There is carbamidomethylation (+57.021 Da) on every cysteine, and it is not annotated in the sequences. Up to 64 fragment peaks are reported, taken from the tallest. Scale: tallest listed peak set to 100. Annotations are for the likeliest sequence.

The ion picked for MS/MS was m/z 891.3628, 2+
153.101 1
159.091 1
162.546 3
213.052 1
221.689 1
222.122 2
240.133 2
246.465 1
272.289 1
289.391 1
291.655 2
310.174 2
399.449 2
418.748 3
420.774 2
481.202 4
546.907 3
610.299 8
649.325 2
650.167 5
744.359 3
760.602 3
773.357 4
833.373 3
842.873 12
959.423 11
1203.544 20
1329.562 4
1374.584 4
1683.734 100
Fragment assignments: 159.091 -> imm(W), 222.122 -> b2-18, 240.133 -> b2, 310.174 -> y2, 481.202 -> b5-98, 610.299 -> y5, 773.357 -> y6, 959.423 -> y8, 1203.544 -> y10, 1374.584 -> b13-98
Rank 1: [Gln->pyro-Glu]-QKDGS[Phospho]PFGEYGGWYK
Assignment confidence: 90%
Modifications: cyclisation to pyroglutamate on the N-terminus and phosphorylation on S5
Theoretical neutral mass: 1780.7134 Da
Precursor error: -1.3 ppm
Matched intensity: 27%
Bonds covered: 6 of 14
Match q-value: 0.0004
Neutral mass: 1780.711 Da

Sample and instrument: The sample originates from Carassius carassius. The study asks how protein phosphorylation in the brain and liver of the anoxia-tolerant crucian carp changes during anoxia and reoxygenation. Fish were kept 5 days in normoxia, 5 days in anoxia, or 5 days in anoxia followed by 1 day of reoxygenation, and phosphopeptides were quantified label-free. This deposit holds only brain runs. Experimental condition: material: brain; extract: phosphopeptides (TiO2 enrichment). Proteins were cut into peptides with trypsin. These spectra were measured on Q Exactive.